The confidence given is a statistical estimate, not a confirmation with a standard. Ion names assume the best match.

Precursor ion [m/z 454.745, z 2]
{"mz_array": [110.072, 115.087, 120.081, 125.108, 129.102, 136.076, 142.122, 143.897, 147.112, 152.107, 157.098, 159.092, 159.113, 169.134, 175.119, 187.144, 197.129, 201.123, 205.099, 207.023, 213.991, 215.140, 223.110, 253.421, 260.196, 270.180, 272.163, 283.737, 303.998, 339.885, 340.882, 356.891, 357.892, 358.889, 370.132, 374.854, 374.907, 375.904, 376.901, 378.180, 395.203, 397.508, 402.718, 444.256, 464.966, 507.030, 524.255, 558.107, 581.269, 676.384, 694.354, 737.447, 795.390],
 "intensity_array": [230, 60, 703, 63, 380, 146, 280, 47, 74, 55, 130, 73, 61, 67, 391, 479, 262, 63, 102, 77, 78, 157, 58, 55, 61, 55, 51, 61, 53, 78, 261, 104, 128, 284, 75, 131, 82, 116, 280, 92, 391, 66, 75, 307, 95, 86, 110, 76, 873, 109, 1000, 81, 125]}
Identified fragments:
| m/z | ion |
|---|---|
| 175.119 | y1+ |
| 395.203 | y3+ |
| 581.269 | y5+ |
| 694.354 | y6+ |
| 215.140 | b2+ |
| 378.180 | y3-NH3+ |
| 197.129 | b2-H2O+ |
| 187.144 | a2+ |
| 272.163 | TLG internal |
| 136.076 | imm Y |
Match: LTLGEYGR, confident
Formula: C40H65N11O13
Calculated monoisotopic mass: 907.4763 Da
Matched intensity: 41%
From protein: Phospholipid-transporting ATPase ABCA3 (ABCA3, Q99758)
Protein positions: 958-965
Protein's organism: Homo sapiens
Neutral mass: 907.475 Da

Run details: Sampled organism(s): Homo sapiens. Digestion protease: trypsin. MS2 fragmentation method: HCD.